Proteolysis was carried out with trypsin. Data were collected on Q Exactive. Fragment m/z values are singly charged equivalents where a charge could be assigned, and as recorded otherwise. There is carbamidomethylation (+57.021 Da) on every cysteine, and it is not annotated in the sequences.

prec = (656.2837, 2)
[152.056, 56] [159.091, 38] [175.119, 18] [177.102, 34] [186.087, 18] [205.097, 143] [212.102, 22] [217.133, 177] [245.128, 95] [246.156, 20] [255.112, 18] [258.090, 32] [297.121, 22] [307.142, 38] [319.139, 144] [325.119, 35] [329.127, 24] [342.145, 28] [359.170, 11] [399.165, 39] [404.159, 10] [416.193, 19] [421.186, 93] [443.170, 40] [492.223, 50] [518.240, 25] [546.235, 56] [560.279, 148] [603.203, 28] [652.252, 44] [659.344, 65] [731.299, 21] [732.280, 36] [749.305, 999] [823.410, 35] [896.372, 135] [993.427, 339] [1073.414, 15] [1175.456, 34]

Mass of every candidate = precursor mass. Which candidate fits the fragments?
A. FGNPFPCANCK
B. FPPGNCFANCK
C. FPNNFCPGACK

A fits best. The b and y ions that match come to 10 for A, 4 for B and 3 for C.

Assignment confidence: 0.99
Peak labels: 307.142 y2, 421.186 y3, 492.223 y4, 652.252 y5, 749.305 y6, 896.372 y7, 993.427 y8, 205.097 b2, 319.139 b3, 416.193 b4, 404.159 y3-NH3, 732.280 y6-NH3, 399.165 b4-NH3, 546.235 b5-NH3, 177.102 a2, 186.087 internal AN, 212.102 internal NP, 217.133 internal PF-CO, 245.128 internal PF, 258.090 internal PC, 329.127 internal PCA, 359.170 internal NPF, 443.170 internal PCAN, 603.203 internal PCANC